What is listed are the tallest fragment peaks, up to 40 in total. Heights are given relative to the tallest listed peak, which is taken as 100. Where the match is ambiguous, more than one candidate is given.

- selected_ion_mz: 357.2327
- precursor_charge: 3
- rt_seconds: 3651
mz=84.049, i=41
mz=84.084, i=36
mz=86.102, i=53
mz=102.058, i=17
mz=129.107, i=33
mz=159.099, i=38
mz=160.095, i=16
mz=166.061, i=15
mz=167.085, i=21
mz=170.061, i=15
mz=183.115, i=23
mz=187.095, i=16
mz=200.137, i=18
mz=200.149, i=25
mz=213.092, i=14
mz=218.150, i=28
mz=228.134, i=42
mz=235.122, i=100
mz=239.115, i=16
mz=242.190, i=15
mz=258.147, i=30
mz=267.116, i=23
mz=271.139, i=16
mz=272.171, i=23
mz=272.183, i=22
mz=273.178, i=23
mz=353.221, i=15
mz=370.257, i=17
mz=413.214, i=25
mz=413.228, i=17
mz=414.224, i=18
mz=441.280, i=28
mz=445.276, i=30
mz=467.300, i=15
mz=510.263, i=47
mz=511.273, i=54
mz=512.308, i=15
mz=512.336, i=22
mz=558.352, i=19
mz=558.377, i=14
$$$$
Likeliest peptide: VKIRQNLAK
ID confidence: 85%
Chemical formula: C47H88N16O12
Calculated monoisotopic mass: 1068.6768 Da
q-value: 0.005
What each peak is:
- y2-H2O, 200.137
- y2, 218.150
- y4, 445.276

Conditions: Sample conditions: organism: Helicobacter pylori. The proteins underwent trypsin digestion.